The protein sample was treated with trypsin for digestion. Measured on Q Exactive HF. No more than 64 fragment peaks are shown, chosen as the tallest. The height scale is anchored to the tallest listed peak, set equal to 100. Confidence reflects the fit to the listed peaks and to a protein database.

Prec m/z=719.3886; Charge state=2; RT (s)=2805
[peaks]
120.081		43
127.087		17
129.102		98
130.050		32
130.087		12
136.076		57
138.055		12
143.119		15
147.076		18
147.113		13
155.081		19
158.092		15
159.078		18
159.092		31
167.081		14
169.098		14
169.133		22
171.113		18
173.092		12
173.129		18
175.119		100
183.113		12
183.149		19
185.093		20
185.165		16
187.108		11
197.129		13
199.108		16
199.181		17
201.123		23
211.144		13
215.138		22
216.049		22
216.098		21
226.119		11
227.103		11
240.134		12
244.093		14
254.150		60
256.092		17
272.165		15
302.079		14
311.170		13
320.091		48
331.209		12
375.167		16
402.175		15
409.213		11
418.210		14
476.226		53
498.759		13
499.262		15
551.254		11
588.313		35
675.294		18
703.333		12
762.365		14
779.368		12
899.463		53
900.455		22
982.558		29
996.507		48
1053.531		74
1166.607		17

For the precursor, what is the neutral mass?
In daltons, 1436.763, from (m/z − 1.00728) × 2.

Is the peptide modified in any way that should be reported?
Negative.

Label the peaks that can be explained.
y_1 = 175.119, y_3 = 331.209, y_5 = 588.313, y_6 = 703.333, y_8 = 899.463, y_9 = 996.507, y_9 2+ = 498.759, y_10 = 1053.531, y_11 = 1166.607, b_2 = 159.078, b_3 = 272.165, y_1-NH3 = 158.092, b_3-H2O = 254.150, y_9 2+ isotope = 499.262

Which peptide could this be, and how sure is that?
ASILGPPVDQEVGR (99%)